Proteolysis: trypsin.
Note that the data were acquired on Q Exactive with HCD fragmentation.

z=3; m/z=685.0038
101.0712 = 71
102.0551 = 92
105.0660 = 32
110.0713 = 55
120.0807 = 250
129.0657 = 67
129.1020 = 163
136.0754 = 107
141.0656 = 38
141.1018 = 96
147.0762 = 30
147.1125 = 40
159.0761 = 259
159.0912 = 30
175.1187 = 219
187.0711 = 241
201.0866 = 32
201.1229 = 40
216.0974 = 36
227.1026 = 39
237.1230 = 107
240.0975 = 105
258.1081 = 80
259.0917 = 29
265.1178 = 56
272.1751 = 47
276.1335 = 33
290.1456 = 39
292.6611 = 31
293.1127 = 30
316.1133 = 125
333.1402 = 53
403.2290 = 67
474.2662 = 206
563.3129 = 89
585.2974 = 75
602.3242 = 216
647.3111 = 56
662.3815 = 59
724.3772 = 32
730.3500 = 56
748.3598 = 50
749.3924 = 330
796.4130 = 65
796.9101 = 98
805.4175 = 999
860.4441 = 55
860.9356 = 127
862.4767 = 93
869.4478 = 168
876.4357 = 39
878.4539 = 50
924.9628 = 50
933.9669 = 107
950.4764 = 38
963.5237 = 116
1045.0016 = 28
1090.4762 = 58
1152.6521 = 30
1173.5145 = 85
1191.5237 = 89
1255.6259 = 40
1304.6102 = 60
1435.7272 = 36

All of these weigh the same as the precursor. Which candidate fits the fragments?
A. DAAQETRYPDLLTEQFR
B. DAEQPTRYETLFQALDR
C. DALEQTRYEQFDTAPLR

Chosen: B (DAEQPTRYETLFQALDR). b and y ion matches: 5 for A, 17 for B and 3 for C.

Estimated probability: 0.99
Peak assignments:
- 175.1187: y1
- 290.1456: y2
- 403.2290: y3
- 474.2662: y4
- 602.3242: y5
- 749.3924: y6
- 862.4767: y7
- 963.5237: y8
- 1255.6259: y10
- 805.4175: y13++
- 869.4478: y14++
- 933.9669: y15++
- 187.0711: b2
- 316.1133: b3
- 1090.4762: b9
- 1191.5237: b10
- 1304.6102: b11
- 585.2974: y5-NH3
- 292.6611: y5-H2O++
- 796.4130: y13-H2O++
- 796.9101: y13-NH3++
- 860.4441: y14-H2O++
- 860.9356: y14-NH3++
- 924.9628: y15-H2O++
- 1173.5145: b10-H2O
- 159.0761: a2
- 201.0866: internal-AE
- 240.0975: internal-EQ-H2O
- 258.1081: internal-EQ
- 265.1178: internal-YE-CO
- 276.1335: internal-FQ
- 293.1127: internal-YE
- 647.3111: internal-PTRYE
- 748.3598: internal-PTRYET
- 101.0712: Q immonium
- 102.0551: E immonium
- 120.0807: F immonium
- 136.0754: Y immonium